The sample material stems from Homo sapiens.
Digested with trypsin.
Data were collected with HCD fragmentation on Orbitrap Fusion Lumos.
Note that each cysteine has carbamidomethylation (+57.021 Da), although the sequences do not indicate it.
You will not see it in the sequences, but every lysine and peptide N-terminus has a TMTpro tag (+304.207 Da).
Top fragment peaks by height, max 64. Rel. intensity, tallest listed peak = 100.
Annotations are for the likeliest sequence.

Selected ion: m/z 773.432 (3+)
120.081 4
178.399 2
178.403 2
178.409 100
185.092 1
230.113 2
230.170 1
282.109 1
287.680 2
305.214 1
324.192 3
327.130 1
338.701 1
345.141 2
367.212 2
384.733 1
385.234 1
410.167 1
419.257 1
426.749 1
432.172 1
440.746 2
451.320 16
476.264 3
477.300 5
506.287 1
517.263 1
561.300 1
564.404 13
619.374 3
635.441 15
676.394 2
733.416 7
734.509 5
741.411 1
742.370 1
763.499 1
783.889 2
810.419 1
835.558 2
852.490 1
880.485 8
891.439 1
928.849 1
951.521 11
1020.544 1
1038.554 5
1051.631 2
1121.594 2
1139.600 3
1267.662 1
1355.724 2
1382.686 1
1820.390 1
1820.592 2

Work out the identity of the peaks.
451.320: y1; 564.404: y2; 635.441: y3; 734.509: y4; 835.558: y5; 1051.631: y7; 419.257: b1; 506.287: b2; 619.374: b3; 676.394: b4; 733.416: b5; 880.485: b6; 951.521: b7; 1038.554: b8; 1139.600: b9; 1267.662: b10; 1382.686: b11; 1020.544: b8-H2O; 1121.594: b9-H2O; 852.490: a6; 230.113: int(TQ); 327.130: int(TQD-H2O); 345.141: int(TQD); 432.172: int(STQD); 120.081: F immonium; 305.214: whole tag

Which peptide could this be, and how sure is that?
NSLGGFASTQDTTVALK
ID confidence: 0.99

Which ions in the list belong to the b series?
b1, b2, b3, b4, b5, b6, b7, b8, b9, b10 and b11.